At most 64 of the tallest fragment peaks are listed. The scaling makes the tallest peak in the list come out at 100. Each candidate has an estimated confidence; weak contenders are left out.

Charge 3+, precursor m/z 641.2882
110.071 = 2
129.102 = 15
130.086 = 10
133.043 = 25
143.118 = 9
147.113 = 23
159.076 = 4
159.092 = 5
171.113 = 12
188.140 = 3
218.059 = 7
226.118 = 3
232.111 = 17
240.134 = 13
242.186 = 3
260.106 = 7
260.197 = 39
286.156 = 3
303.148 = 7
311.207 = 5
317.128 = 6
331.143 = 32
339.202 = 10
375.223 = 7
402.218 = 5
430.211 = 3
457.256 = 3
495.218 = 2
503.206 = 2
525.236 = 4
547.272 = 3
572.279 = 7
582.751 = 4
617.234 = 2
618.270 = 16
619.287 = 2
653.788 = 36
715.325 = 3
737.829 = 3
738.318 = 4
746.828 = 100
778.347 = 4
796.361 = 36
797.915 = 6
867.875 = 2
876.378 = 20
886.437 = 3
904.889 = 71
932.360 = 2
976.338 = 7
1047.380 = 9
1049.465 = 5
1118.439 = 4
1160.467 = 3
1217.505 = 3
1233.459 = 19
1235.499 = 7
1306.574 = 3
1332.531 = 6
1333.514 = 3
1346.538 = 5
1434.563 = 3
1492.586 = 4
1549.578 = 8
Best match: IGC[+57.0215]VWAADRDC[+57.0215]AGDDLK - 99%
Mods: carbamidomethylation on C3 and carbamidomethylation on C11
Molecular formula: C79H124N24O28S2
Calculated monoisotopic mass: 1920.8458 Da
Explained intensity: 78%
Bonds covered: 13 of 16
Protein: Chromatin assembly factor 1 subunit A (CHAF1A, Q13111)
Position in protein: 686-702
Protein's organism: Homo sapiens
Measured neutral mass: 1920.843 Da
Explained peaks:
129.102,y(1)-H2O
130.086,y(1)-NH3
133.043,imm. C(cam)
143.118,a(2)
147.113,y(1)
159.092,imm. W
171.113,b(2)
218.059,int GC[+57.0215]
232.111,int C[+57.0215]V-CO
242.186,y(2)-H2O
260.106,int C[+57.0215]V
260.197,y(2)
286.156,int VW
303.148,a(3)
317.128,int GC[+57.0215]V
331.143,b(3)
375.223,y(3)
402.218,a(4)
430.211,b(4)
503.206,int GC[+57.0215]VW
525.236,y(9)++
547.272,y(5)
582.751,y(10)++
618.270,y(11)++
653.788,y(12)++
737.829,y(13)-H2O++
738.318,y(13)-NH3++
746.828,y(13)++
778.347,y(7)
796.361,y(14)++
876.378,y(15)++
904.889,y(16)++
1049.465,y(9)
1306.574,y(12)

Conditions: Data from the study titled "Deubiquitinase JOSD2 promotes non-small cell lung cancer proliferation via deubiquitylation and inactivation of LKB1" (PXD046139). The sample was sourced from Homo sapiens. The sample: material: cell lysate affinity pull-down. The protease here was trypsin. Fragment spectra were generated by HCD and measured on Q Exactive Plus.